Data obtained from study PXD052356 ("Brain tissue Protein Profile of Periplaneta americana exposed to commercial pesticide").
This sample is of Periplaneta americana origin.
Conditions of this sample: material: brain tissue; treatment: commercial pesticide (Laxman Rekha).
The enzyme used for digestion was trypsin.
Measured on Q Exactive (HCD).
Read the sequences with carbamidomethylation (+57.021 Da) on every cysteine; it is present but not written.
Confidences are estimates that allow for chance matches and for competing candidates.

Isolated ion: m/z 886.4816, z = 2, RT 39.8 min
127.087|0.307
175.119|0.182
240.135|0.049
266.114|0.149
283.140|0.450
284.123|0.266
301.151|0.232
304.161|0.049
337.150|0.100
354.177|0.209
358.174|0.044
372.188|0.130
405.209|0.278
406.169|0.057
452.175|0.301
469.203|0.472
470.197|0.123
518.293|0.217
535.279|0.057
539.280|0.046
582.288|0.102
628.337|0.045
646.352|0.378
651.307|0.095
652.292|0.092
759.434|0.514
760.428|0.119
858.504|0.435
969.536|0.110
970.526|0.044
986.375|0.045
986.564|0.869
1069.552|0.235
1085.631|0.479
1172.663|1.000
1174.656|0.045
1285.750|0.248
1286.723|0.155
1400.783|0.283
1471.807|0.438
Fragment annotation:
175.119 y1
304.161 y2
405.209 y3
518.293 y4
646.352 y5
759.434 y6
858.504 y7
986.564 y8
1085.631 y9
1172.663 y10
1285.750 y11
1400.783 y12
1471.807 y13
301.151 b2
372.188 b3
628.337 y5-H2O
969.536 y8-NH3
283.140 b2-H2O
284.123 b2-NH3
354.177 b3-H2O
469.203 b4-H2O
582.288 b5-H2O
358.174 K(carb)AD internal
Leading candidate: EK(carb)ADLSVQVIQLTER (90%)
Mods: carbamylation on K2
Elemental formula: C75H130N22O27
Calculated mass: 1770.9476 Da
Mass error: +0.6 ppm
Explained intensity: 79%
Bonds covered: 13 of 14
From protein: Paramyosin (A0A2P0XJ16)
Precursor neutral mass: 1770.949 Da